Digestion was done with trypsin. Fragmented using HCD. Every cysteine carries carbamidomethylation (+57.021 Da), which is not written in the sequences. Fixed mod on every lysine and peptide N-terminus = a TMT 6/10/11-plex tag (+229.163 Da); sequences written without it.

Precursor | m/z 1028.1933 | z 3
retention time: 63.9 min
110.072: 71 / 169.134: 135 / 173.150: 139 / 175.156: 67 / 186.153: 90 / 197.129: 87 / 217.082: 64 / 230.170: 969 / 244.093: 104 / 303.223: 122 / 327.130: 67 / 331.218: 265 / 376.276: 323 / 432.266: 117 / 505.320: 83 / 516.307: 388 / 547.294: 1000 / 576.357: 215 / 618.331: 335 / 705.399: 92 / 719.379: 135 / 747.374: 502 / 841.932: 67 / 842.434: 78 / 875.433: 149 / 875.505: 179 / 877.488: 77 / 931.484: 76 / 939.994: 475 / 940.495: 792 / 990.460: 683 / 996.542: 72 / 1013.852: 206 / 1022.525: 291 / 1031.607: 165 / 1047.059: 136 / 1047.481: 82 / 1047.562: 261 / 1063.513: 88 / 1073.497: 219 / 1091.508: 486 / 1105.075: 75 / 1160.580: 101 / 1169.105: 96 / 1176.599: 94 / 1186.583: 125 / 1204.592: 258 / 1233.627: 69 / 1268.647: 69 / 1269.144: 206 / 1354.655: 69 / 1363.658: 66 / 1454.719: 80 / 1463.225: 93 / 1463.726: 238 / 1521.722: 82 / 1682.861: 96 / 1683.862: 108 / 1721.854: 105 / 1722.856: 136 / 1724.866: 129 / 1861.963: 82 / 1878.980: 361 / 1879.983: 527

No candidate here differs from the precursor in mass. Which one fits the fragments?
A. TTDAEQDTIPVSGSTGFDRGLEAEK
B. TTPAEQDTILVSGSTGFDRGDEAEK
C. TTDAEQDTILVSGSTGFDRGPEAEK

A, peptide TTDAEQDTIPVSGSTGFDRGLEAEK.

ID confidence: secure
Labelled peaks: {"376.276": "y1 +K", "505.320": "y2 +E", "576.357": "y3 +A", "705.399": "y4 +E", "875.505": "y6 +GL", "1031.607": "y7 +R", "516.307": "y7++", "1682.861": "y14", "841.932": "y14++", "1878.980": "y16 +PV", "939.994": "y16++", "996.542": "y17++ +I", "1047.059": "y18++ +T", "1268.647": "y22++", "331.218": "b1 +T", "432.266": "b2 +T", "547.294": "b3 +D", "618.331": "b4 +A", "747.374": "b5 +E", "875.433": "b6 +Q", "990.460": "b7 +D", "1091.508": "b8 +T", "1204.592": "b9 +I", "1861.963": "y16-NH3", "931.484": "y16-NH3++", "1073.497": "b8-H2O", "1186.583": "b9-H2O", "303.223": "a1", "719.379": "a5", "1063.513": "a8", "1176.599": "a9", "1022.525": "prec-NH3+++", "169.134": "internal PV-CO", "197.129": "internal PV", "217.082": "internal TD", "244.093": "internal QD", "230.170": "whole tag", "842.434": "y14++ isotope", "940.495": "y16++ isotope", "1047.562": "y18++ isotope", "1683.862": "y14 isotope", "1879.983": "y16 isotope"}